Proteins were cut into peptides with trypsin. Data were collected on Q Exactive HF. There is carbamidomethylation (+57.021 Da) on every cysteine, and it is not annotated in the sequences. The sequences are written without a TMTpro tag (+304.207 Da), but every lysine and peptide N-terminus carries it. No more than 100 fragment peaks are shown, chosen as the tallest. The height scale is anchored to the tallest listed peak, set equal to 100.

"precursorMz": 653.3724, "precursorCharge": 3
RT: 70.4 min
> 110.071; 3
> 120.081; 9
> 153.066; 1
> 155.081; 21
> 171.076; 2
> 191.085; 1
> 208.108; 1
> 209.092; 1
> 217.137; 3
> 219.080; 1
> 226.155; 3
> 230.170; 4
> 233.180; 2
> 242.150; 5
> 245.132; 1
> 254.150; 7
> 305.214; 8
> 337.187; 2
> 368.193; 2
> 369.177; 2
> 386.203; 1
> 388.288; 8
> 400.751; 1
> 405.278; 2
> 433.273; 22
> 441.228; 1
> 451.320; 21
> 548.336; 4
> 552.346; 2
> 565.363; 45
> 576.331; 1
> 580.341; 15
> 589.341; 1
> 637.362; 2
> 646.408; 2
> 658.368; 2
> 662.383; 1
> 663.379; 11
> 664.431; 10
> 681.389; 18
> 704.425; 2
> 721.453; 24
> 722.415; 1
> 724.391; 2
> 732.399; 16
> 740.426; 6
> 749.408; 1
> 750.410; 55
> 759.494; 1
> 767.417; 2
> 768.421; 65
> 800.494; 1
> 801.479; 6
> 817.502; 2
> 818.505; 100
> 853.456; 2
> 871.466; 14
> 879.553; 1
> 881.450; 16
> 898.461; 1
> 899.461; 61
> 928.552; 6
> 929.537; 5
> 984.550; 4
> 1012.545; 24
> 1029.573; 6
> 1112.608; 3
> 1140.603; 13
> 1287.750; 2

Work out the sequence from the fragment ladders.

The precursor appears at m/z 653.3724 with charge 3+; its neutral mass is 1957.095 Da.

y series | from C-terminus | start H2O + H+ (19.018):
y1 451.320: +432.302 = K(+304.21)
y2 565.363: +114.043 = N
y3 664.431: +99.068 = V
y4 721.453: +57.022 = G
y5 818.505: +97.052 = P
From the last y ion to the intact peptide (MH+): 1139.60 = an open gap

b series, read from the N-terminus, beginning at a proton (1.007):
b1 433.273: +432.266 = Q with the terminal +304.21
b2 580.341: +147.068 = F
b3 681.389: +101.048 = T
b4 768.421: +87.032 = S
b5 899.461: +131.040 = M
b6 1012.545: +113.084 = L/I
b7 1140.603: +128.058 = Q

Calculated mass 1957.095 Da; matched peptide QFTSMLQPGVNK. Telling L from I takes more than these masses.

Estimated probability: 0.99
Peak labels: 451.320: y1 +K | 565.363: y2 +N | 664.431: y3 +V | 721.453: y4 +G | 818.505: y5 +P | 433.273: b1 +Q | 580.341: b2 +F | 681.389: b3 +T | 768.421: b4 +S | 899.461: b5 +M | 1012.545: b6 +L | 1140.603: b7 +Q | 548.336: y2-NH3 | 704.425: y4-NH3 | 801.479: y5-NH3 | 929.537: y6-NH3 | 663.379: b3-H2O | 750.410: b4-H2O | 881.450: b5-H2O | 405.278: a1 | 552.346: a2 | 740.426: a4 | 871.466: a5 | 984.550: a6 | 1112.608: a7 | 155.081: PG internal | 191.085: SM-CO internal | 217.137: ML-CO internal | 219.080: SM internal | 242.150: LQ internal | 245.132: ML internal | 254.150: PGV internal | 368.193: PGVN internal | 120.081: imm. F | 305.214: intact tag